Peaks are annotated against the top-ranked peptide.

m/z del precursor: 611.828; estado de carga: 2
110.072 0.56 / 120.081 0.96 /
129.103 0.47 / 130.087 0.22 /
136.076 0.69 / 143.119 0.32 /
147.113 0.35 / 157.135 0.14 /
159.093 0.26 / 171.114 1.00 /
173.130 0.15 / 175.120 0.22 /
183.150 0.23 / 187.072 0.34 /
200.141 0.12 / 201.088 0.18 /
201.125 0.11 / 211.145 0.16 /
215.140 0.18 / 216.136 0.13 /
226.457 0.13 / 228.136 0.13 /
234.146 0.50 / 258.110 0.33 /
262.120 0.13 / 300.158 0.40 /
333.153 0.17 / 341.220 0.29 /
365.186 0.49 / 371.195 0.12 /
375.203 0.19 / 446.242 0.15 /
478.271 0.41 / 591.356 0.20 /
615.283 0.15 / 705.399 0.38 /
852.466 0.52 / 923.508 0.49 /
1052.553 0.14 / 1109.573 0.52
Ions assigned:
m/z 147.113: y1 +K
m/z 234.146: y2 +S
m/z 365.186: y3 +M
m/z 478.271: y4 +L
m/z 591.356: y5 +L
m/z 705.399: y6 +N
m/z 852.466: y7 +F
m/z 923.508: y8 +A
m/z 1052.553: y9 +E
m/z 1109.573: y10 +G
m/z 171.114: b2 +LG
m/z 300.158: b3 +E
m/z 371.195: b4 +A
m/z 129.103: y1-H2O
m/z 130.087: y1-NH3
m/z 216.136: y2-H2O
m/z 615.283: b6-NH3
m/z 143.119: a2
m/z 187.072: int. GE
m/z 200.141: int. NL-CO
m/z 201.088: int. EA
m/z 228.136: int. NL
m/z 258.110: int. GEA
m/z 262.120: int. FN
m/z 341.220: int. NLL
m/z 375.203: int. FNL
m/z 446.242: int. AFNL
m/z 120.081: imm. F
Sequence: LGEAFNLLMSK, 99%
PTMs: none; Formula: C55H91N13O16S; Calculated mass: 1221.6427 Da; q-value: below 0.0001; Observed mass: 1221.641 Da

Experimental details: Proteins were proteolysed with trypsin. Fragmentation method: HCD.